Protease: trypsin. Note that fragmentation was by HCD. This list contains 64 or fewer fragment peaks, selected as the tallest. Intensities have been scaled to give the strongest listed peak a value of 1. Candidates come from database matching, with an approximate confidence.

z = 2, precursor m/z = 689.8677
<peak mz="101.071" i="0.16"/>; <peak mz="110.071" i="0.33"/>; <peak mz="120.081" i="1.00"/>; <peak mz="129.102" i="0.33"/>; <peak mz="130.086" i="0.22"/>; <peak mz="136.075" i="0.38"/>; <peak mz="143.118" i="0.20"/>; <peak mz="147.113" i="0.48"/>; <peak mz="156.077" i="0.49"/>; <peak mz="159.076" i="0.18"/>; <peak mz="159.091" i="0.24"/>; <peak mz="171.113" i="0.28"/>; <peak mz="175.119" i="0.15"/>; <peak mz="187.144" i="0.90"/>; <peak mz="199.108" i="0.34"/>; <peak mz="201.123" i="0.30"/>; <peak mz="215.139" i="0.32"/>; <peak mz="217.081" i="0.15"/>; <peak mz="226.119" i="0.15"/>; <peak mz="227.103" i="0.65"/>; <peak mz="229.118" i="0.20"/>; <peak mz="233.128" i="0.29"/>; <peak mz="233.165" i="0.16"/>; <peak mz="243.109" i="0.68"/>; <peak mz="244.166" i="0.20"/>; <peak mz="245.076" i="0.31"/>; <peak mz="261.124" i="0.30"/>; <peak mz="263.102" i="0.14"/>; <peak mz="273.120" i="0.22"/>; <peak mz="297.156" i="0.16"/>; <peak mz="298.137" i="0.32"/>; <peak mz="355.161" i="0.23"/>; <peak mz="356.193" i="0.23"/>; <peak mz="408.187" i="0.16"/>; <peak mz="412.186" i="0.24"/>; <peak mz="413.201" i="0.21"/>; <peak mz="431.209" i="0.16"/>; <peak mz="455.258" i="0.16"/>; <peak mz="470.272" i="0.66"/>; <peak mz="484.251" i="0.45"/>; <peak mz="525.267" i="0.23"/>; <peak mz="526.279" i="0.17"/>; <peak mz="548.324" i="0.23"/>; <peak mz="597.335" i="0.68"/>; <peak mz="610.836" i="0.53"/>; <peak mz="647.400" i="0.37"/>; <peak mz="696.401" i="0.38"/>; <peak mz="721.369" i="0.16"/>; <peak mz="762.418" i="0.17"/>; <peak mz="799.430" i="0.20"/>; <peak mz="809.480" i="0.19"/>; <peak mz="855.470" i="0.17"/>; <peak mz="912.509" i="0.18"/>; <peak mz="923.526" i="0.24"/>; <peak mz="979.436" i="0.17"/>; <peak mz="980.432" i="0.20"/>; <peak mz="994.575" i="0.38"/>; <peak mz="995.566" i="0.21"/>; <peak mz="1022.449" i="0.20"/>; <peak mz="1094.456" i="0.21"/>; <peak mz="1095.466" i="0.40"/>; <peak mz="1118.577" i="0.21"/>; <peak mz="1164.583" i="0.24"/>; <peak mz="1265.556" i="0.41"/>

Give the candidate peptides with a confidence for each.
{"ASPEANLVLGAISH": 0.99}

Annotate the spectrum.
- 597.335: y6+
- 243.109: y2+
- 610.836: y12++
- 156.077: y1+
- 484.251: y5+
- 696.401: y7+
- 994.575: y10+
- 110.071: H immonium
- 298.137: int(PEA)
- 923.526: y9+
- 412.186: int(PEAN)
- 356.193: y3+
- 525.267: int(PEANL)
- 159.076: b2+

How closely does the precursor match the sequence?
Calculated m/z 689.8699 implies an error of -3.2 ppm.